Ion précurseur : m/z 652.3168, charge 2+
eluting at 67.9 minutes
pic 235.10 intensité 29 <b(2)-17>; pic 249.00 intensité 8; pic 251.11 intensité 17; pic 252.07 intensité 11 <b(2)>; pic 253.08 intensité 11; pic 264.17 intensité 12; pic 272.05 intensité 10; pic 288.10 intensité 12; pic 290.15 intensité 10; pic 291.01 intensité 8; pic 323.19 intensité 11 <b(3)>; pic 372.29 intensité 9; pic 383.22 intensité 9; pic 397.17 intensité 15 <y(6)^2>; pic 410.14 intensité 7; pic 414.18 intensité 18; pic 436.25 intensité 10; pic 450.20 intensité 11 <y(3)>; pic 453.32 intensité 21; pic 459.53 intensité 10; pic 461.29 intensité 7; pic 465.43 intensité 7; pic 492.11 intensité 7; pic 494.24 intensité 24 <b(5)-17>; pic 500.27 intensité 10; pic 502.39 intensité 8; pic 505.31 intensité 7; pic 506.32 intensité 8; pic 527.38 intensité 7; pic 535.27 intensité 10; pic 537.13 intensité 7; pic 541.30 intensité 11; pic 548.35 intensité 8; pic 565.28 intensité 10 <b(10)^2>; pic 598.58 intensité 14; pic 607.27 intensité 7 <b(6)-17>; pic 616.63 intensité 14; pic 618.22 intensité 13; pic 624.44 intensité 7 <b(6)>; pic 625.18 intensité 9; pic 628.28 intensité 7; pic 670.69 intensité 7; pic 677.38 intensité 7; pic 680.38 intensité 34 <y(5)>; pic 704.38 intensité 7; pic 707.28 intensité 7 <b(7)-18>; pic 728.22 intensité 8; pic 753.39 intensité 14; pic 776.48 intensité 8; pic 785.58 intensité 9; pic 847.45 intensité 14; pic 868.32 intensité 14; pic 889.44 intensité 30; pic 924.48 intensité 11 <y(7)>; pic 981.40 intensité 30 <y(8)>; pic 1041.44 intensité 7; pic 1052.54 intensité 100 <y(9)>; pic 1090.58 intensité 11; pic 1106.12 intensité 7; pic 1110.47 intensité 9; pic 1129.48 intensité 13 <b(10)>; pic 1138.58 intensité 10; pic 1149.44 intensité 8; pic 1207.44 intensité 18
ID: NHAGMITEQFR - confident
Modifications: none
Monoisotopic mass: 1302.6139 Da
Precursor mass error: +3.9 ppm
Matched intensity: 38%
Precursor neutral mass: 1302.619 Da
Stretches of unproven order: N1-H2, T7-E8, Q9-F10

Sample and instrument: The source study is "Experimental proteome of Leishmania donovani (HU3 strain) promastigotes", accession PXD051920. Material from Leishmania donovani was analysed. Sample details: strain: HU3; material: promastigote cells; time: mid-logarithmic growth phase; medium: RPMI with 10% fetal bovine serum and hemin. Protease for the digest: trypsin. Spectrometer: LTQ Orbitrap Velos. Fragment tolerance: 0.5 m/z.